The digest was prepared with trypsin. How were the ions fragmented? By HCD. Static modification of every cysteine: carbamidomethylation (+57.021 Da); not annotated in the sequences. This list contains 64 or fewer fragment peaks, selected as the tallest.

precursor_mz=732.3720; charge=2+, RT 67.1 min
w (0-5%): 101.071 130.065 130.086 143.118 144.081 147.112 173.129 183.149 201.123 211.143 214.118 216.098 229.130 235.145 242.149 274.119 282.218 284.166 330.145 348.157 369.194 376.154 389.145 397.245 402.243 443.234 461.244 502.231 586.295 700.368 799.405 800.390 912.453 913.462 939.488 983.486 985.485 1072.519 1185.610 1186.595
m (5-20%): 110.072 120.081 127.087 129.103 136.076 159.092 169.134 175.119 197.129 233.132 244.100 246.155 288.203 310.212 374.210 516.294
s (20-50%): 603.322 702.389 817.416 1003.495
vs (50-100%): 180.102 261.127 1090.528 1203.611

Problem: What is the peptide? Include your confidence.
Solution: LM(+15.99)LSWDVSNGVAR
Reliability: secure, 99%
Other candidates: none

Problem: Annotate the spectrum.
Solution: 175.119 is y1, 246.155 is y2, 402.243 is y4, 516.294 is y5, 603.322 is y6, 702.389 is y7, 817.416 is y8, 1003.495 is y9, 1090.528 is y10, 1203.611 is y11, 261.127 is b2, 374.210 is b3, 461.244 is b4, 229.130 is y2-NH3, 586.295 is y6-NH3, 799.405 is y8-H2O, 800.390 is y8-NH3, 985.485 is y9-H2O, 1072.519 is y10-H2O, 1185.610 is y11-H2O, 1186.595 is y11-NH3, 197.129 is b2-CH4SO, 310.212 is b3-CH4SO, 397.245 is b4-CH4SO, 443.234 is b4-H2O, 233.132 is a2, 700.368 is p-CH4SO²⁺, 173.129 is internal LS-CO, 201.123 is internal LS, 274.119 is internal SW, 348.157 is internal M(+15.99)LS, 389.145 is internal SWD, 502.231 is internal LSWD, 159.092 is imm W

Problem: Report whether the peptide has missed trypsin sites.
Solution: There are none.

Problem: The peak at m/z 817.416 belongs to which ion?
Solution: The annotation at m/z 817.416 is y8, which stands for the last 8 residues (DVSNGVAR), charge 1+.